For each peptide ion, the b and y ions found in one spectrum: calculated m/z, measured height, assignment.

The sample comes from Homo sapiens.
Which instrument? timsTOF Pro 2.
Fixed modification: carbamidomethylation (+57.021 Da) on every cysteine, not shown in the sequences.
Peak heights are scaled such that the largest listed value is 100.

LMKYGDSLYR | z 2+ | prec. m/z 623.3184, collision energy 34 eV
338.182 26 y2
373.227 100 b3
536.290 32 b4
538.298 83 y4
653.325 32 y5
710.347 67 y6
873.410 43 y7
1001.505 30 y8
1132.546 13 y9

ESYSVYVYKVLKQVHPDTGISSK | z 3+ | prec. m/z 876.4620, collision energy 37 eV
321.177 87 y3
380.145 15 b3
434.261 15 y4
467.177 40 b4
471.238 60 y9++
566.246 72 b5
584.801 77 y11++
592.330 31 y6
648.849 57 y12++
705.391 56 y13++
707.357 13 y7
729.309 31 b6
804.410 63 y8
818.973 17 y15++
843.959 61 b14++
900.504 13 y16++
912.488 55 b15++
941.469 13 y9
950.039 100 y17++
1031.570 81 y18++
1040.537 17 y10
1081.104 53 y19++
1124.620 29 y20++
1154.105 51 b20++
1168.596 13 y11
1197.621 16 b21++
1206.152 15 y21++
1218.604 39 b10
1249.668 16 y22++

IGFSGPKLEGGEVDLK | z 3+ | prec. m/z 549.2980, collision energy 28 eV
260.197 34 y2
474.292 23 y4
586.801 24 b12++
664.856 22 y13++
738.391 39 y14++
766.901 100 y15++
800.466 54 b8
846.420 11 y8
1241.674 32 y12

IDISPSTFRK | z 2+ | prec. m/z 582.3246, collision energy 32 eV
229.118 19 b2
342.202 37 b3
429.234 24 b4
450.282 4 y3
551.330 22 y4
638.362 21 y5
735.415 100 y6
822.447 28 y7
935.531 23 y8
1050.558 4 y9

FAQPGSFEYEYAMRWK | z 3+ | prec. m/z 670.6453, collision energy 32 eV
333.192 30 y2
347.171 48 b3
427.721 14 y6++
489.293 58 y3
573.774 66 y8++
620.334 100 y4
638.295 62 y9++
691.371 72 y5
711.829 38 y10++
783.856 14 y12++
832.382 56 y13++
854.434 92 y6
896.412 37 y14++
931.930 59 y15++
932.412 70 b15++
983.477 35 y7
1146.540 31 y8
1275.583 32 y9
1422.651 58 y10

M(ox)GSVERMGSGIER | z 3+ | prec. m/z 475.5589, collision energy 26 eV
304.162 12 y2
453.235 33 y8++
474.267 30 y4
476.205 44 b9++
517.756 28 y9++
561.299 47 y5
567.290 100 y10++
610.806 31 y11++
618.321 53 y6
639.317 90 y12++
676.308 46 b6
749.361 31 y7

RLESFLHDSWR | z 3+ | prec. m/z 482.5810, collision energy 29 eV
350.662 44 y5++
361.198 13 y2
399.235 24 b3
442.243 28 b7++
448.230 53 y3
486.267 54 b4
499.756 45 b8++
563.257 100 y4
633.336 73 b5
700.316 40 y5
746.420 14 b6
1047.501 12 y8

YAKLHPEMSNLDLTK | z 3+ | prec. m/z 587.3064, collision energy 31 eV
248.160 100 y2
361.245 51 y3
420.224 88 b7++
476.271 84 y4
476.287 77 b4
529.260 60 b9++
574.287 59 y10++
589.356 20 y5
613.346 67 b5
642.816 55 y11++
699.358 9 y12++
700.337 54 b12++
703.398 27 y6
756.879 25 b13++
763.406 42 y13++
790.430 9 y7
798.924 30 y14++
839.441 39 b7
921.471 45 y8
970.482 44 b8
1050.514 9 y9
1147.566 34 y10
1171.556 23 b10
1399.667 10 b12